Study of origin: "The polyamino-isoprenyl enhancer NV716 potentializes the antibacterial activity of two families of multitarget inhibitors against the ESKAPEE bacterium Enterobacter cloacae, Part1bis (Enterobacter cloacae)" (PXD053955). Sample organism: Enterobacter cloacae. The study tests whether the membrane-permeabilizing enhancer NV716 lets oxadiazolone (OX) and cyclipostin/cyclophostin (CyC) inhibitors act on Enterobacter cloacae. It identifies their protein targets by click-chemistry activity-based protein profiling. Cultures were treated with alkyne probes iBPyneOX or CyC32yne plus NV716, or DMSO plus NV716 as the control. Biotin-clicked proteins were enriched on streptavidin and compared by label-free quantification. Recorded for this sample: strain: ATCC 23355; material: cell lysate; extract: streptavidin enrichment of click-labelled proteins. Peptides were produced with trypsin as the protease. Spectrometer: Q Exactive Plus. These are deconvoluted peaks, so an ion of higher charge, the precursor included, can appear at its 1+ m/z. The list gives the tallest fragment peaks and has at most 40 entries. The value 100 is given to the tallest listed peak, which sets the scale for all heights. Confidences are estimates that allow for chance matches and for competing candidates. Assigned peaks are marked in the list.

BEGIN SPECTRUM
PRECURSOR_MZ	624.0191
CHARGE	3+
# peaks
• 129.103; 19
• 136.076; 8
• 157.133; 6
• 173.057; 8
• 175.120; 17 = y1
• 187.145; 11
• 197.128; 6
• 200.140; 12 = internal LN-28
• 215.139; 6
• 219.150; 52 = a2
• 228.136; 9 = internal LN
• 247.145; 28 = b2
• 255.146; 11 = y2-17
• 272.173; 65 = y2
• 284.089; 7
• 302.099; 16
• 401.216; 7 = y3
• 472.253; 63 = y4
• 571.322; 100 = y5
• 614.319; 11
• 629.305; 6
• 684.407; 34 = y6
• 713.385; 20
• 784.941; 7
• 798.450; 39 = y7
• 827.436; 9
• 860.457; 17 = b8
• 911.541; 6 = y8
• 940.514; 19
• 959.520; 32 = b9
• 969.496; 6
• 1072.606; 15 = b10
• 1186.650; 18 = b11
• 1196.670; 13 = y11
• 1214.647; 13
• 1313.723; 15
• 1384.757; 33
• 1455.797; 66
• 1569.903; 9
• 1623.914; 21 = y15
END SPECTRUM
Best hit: FVLGEKGEVLNIVAEPR
Chance of being right: 99%
Next best: none in contention
Modifications: none
Chemical formula: C85H140N22O25
Precursor error: -0.3 ppm
Backbone bonds with an ion: 11 of 16
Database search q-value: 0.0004
Source protein: Exoribonuclease 2 (rnb, A0A7H8UG99)
Residues: 366-382
Order not fixed by the main ion series: F1-V2, L3-K6, G7-E8